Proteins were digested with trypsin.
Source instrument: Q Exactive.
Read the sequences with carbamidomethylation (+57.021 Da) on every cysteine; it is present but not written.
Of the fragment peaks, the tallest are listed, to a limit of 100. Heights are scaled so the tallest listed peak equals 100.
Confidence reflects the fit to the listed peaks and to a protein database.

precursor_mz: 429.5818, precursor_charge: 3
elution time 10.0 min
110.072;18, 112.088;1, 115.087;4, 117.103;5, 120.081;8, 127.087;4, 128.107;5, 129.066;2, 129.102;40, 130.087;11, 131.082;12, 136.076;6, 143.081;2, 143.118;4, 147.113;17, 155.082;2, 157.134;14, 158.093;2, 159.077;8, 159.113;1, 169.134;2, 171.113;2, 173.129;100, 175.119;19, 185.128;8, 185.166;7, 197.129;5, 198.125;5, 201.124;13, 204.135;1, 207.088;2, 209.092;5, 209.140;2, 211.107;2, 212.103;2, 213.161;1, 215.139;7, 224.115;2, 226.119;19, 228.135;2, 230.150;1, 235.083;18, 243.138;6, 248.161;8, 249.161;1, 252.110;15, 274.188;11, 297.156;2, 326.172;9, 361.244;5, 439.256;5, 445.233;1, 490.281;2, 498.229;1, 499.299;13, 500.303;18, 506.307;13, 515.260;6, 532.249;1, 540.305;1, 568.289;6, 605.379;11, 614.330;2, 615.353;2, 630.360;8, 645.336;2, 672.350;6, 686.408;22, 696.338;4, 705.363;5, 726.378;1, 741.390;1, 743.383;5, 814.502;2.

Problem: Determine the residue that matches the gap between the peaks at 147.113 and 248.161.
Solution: That is a gap of 101.048, so it matches threonine (T) (residue mass 101.048).

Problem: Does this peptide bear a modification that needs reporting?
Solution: The answer is no.

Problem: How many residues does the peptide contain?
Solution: Residue count: 12.

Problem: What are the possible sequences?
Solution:
1. SISANKPVELTK (99%)

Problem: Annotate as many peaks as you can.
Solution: y1-18 = 129.10, y1-17 = 130.09, y1 = 147.11, a2 = 173.13, b2 = 201.12, y2-18 = 230.15, y2 = 248.16, int(PVE) = 326.17, y3 = 361.24, int(PVEL) = 439.26, y4 = 490.28, int(PVELT) = 540.31, y6 = 686.41, y7 = 814.50

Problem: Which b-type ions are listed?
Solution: b2.

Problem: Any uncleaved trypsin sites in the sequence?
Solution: None.